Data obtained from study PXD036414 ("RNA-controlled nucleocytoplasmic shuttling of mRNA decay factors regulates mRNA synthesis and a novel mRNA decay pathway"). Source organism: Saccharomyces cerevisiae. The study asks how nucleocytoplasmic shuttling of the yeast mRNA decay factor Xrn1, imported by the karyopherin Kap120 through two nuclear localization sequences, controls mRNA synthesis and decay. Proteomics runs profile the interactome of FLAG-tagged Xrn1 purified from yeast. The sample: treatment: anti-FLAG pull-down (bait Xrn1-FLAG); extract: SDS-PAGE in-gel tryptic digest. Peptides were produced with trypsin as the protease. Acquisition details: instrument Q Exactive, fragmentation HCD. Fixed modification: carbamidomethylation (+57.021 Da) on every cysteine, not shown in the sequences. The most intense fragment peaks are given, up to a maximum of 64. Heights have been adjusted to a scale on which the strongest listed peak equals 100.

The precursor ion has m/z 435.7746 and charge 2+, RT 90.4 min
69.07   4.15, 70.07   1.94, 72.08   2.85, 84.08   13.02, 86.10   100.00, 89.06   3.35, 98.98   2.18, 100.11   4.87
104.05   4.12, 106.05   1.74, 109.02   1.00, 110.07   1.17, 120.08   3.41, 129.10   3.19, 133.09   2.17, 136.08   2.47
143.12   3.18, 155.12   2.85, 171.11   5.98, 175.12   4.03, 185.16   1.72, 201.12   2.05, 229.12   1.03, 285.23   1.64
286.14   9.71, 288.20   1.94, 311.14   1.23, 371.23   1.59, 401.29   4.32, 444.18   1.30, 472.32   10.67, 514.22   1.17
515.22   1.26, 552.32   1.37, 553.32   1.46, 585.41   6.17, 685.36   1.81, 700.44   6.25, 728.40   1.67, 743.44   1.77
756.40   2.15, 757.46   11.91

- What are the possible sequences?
  LGDLALLR (near certain, 99%)

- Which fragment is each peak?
  175.12  y1
288.20  y2
401.29  y3
472.32  y4
585.41  y5
700.44  y6
757.46  y7
171.11  b2
286.14  b3
143.12  a2
201.12  int DL-28
229.12  int DL
86.10  immonium L/I

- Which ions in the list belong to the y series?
  y1, y2, y3, y4, y5, y6 and y7.

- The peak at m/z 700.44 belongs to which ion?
  The peak at m/z 700.44 belongs to y6, i.e. the last 6 residues (DLALLR), charge 1+.

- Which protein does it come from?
  Protein SSD1 (SSD1, P24276), residues 902 to 909.